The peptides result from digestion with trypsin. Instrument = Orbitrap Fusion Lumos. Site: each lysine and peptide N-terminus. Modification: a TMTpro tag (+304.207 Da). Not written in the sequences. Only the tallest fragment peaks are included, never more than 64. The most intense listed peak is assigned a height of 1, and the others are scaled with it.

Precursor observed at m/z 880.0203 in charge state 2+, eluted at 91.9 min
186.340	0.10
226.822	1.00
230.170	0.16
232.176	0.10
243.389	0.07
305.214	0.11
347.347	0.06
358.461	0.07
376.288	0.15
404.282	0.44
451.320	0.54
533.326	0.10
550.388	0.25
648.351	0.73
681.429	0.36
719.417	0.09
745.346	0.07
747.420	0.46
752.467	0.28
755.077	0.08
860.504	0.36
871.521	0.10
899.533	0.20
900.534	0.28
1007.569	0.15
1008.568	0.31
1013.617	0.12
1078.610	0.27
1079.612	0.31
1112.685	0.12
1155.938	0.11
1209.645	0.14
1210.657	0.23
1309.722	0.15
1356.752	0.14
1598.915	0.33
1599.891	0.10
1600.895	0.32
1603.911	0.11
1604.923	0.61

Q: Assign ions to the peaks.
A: y1 +K (451.320), y2 +V (550.388), y3 +M (681.429), y4 +A (752.467), y5 +F (899.533), b1 +V (404.282), b2 +E (533.326), b3 +D (648.351), b4 +V (747.420), b5 +L (860.504), b6 +F (1007.569), b7 +A (1078.610), b8 +M (1209.645), a1 (376.288), cleaved tag (305.214), b7 M+1 (1079.612)

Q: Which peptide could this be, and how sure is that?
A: VEDVLFAMVK
Assignment confidence: confident, 99%
Competing matches: -

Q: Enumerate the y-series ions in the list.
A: y1, y2, y3, y4 and y5.

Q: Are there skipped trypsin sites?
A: The peptide contains none.

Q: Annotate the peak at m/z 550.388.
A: m/z: 550.388 | Ion: y2 | Description: the last 2 residues (VK), charge 1+